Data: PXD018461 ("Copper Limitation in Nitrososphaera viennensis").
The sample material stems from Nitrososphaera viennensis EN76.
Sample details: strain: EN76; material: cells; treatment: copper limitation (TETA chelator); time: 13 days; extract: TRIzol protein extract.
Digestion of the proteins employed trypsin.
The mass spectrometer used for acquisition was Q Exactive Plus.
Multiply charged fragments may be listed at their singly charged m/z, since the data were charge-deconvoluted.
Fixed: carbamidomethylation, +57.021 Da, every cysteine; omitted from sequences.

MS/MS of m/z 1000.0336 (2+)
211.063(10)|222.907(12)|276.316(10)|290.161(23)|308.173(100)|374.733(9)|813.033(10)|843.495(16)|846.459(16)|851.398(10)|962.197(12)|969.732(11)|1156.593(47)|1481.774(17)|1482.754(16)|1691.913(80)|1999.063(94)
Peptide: AVHPLPIDPTGRVESAPDK (0.60)
Precursor neutral mass: 1998.053 Da
Annotated peaks: 290.16 -> b3-H2O, 308.17 -> b3, 846.46 -> y16^2, 1156.59 -> y11, 1481.77 -> y14, 1691.91 -> y16